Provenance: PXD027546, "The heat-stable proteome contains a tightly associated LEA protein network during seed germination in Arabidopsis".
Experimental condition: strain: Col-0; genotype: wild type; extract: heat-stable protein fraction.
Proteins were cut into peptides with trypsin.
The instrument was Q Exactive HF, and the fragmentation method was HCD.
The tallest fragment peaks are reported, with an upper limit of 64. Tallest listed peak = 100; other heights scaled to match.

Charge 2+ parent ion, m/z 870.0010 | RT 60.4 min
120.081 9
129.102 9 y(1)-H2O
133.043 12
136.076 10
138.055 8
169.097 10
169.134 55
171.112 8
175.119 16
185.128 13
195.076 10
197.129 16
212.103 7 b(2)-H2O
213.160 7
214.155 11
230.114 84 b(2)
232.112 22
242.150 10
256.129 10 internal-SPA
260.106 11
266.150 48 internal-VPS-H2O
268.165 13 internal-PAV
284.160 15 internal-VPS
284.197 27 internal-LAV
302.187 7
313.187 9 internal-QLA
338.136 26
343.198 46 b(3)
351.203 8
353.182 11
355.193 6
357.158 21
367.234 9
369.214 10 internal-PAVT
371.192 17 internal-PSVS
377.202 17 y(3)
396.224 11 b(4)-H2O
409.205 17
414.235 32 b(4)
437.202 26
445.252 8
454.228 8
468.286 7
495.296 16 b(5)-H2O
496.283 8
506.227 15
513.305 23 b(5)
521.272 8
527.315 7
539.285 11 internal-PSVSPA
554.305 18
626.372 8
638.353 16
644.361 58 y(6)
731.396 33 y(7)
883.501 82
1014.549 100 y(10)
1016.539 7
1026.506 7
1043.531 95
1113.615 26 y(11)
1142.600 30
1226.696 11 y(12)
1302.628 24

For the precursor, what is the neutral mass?
The value is 1737.987 Da, the product of (m/z − 1.00728) and 2.

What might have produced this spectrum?
TQLAVIVPSVSPAVTEK
Posterior probability: 0.99

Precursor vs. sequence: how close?
The theoretical m/z is 870.0011, which gives an error of -0.1 ppm.